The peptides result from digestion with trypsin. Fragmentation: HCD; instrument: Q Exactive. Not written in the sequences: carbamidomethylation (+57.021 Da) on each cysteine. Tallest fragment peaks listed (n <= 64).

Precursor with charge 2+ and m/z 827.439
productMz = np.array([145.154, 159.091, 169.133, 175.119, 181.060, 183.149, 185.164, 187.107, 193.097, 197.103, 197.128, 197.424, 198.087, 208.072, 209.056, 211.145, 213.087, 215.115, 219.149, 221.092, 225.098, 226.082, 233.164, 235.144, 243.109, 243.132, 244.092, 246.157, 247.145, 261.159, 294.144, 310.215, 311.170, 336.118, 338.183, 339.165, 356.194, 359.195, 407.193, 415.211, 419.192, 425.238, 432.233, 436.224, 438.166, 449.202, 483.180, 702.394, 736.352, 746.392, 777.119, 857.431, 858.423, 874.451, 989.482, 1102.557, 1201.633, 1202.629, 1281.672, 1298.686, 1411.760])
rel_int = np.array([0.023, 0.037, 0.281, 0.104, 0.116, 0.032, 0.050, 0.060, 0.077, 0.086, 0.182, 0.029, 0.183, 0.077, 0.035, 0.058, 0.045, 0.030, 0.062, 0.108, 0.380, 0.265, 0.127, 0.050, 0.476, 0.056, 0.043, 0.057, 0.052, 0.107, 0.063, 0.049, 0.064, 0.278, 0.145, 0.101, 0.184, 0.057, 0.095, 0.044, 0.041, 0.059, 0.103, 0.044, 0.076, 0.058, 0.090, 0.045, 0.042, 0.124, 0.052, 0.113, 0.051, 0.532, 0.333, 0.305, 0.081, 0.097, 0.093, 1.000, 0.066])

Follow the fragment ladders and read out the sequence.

The precursor's neutral mass is 1652.863 Da, given m/z 827.439 and charge 2+.

y ions read from the C-terminal end; the starting point is water plus a proton (19.018):
y1 175.119: +156.101 = R
y2 246.157: +71.038 = A
y3 432.233: +186.076 = W
y ion 746.392: +314.159 = a gap that may be K + W (this step gives no order)
y ion 874.451: +128.059 = Q
y ion 989.482: +115.031 = D
y ion 1102.557: +113.075 = L/I
y ion 1201.633: +99.076 = V
y ion 1298.686: +97.053 = P
y ion 1411.760: +113.074 = L/I
Mass difference, last y ion to MH+: 242.11 = a gap that may be E + L/I, or N + Q (this step gives no order)

b ions: N-terminus first, starting mass one proton (1.007):
b2 243.109: +242.102 = a gap that may be N + Q (this step gives no order)
b3 356.194: +113.085 = L/I

Putting the steps together: {242.102}LPVLDQ{314.159}WAR. This is not a full sequence. Mass does not tell L from I, so L stands for either.

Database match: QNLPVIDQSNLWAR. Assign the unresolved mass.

242.102 = QN (calculated 242.102)
314.159 = SNL (calculated 314.159)
Whole peptide: calculated 1652.863 Da, measured 1652.863.

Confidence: very high, 99%
Labelled peaks:
imm. W 159.09
int(PV-CO) 169.13
y1 175.12
int(LP-CO) 183.15
int(PV) 197.13
int(LP) 211.15
a2 215.12
b2-H2O 225.10
b2-NH3 226.08
b2 243.11
int(DQ) 244.09
y2 246.16
int(LPV) 310.22
b3-H2O 338.18
b3-NH3 339.17
b3 356.19
y3-NH3 415.21
int(PVID) 425.24
y3 432.23
b4-NH3 436.22
y6 746.39
y7-NH3 857.43
y7 874.45
y8 989.48
y9 1102.56
y10 1201.63
y10 13C 1202.63
y11-NH3 1281.67
y11 1298.69
y12 1411.76